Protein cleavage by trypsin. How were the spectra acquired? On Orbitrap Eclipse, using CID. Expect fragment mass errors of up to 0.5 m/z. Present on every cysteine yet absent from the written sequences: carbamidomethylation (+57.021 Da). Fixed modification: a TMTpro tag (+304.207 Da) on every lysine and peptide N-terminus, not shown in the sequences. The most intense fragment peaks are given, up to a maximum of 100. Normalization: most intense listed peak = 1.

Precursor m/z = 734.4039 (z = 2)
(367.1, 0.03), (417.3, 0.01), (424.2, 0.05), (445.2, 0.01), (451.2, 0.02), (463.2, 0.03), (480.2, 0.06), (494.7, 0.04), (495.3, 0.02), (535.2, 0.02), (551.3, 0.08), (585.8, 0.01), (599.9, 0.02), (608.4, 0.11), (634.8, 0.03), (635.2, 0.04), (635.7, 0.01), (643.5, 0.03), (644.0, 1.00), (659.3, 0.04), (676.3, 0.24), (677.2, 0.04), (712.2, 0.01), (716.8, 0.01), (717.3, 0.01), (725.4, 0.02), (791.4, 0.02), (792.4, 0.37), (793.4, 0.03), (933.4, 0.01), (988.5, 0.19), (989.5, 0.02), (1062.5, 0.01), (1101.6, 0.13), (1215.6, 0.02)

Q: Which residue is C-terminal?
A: That is tyrosine (Y).

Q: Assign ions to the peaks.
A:
m/z 367.1: y(3)+
m/z 463.2: y(4)-NH3+
m/z 480.2: y(4)+
m/z 535.2: b(2)+
m/z 659.3: y(6)-NH3+
m/z 676.3: y(6)+
m/z 677.2: y(6)+ iso1
m/z 725.4: precursor-H2O++
m/z 792.4: b(5)+
m/z 793.4: b(5)+ iso1
m/z 988.5: b(7)+
m/z 989.5: b(7)+ iso1
m/z 1101.6: b(8)+
m/z 1215.6: b(9)+

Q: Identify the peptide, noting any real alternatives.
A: TESGLPVLNAY
Est. probability: 99%
Lower-ranked matches: -

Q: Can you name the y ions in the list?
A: y3, y4 and y6.

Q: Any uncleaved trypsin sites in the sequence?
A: The peptide contains none.

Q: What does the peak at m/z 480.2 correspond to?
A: m/z 480.2 = y(4)+; the last 4 residues (LNAY), charge 1+.